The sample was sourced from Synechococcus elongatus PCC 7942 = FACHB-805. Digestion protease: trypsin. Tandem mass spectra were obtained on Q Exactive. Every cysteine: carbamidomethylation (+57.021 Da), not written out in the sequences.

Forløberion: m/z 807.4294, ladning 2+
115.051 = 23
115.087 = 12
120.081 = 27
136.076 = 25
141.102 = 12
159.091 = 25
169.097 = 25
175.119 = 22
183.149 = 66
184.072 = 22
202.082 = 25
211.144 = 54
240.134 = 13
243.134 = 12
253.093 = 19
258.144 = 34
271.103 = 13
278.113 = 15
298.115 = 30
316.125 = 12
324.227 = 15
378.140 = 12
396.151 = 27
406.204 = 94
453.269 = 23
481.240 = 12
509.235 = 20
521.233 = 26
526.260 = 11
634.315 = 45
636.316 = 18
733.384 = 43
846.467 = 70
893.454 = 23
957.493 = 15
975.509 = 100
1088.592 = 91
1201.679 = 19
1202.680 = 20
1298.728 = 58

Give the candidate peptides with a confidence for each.
GGSNPLLELVLDSGSR
Chance of being right: 0.99

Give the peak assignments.
175.119  y(1)
406.204  y(4)
521.233  y(5)
634.315  y(6)
733.384  y(7)
846.467  y(8)
975.509  y(9)
1088.592  y(10)
1201.679  y(11)
1298.728  y(12)
115.051  b(2)
202.082  b(3)
316.125  b(4)
526.260  b(6)
957.493  y(9)-H2O
184.072  b(3)-H2O
298.115  b(4)-H2O
396.151  b(5)-NH3
509.235  b(6)-NH3
183.149  internal-PL-CO
211.144  internal-PL
243.134  internal-LE
324.227  internal-PLL
453.269  internal-PLLE
1202.680  y(11) isotope

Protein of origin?
CAAX prenyl protease 2/Lysostaphin resistance protein A-like domain-containing protein (Synpcc7942_0484, Q31R03), residues 364 to 379 (not unique: other genes encoding it, 1).

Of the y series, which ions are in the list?
y1, y4, y5, y6, y7, y8, y9, y10, y11 and y12.

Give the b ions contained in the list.
b2, b3, b4 and b6.

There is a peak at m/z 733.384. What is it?
The ion observed at m/z 733.384 is y(7). It represents the last 7 residues (VLDSGSR), charge 1+.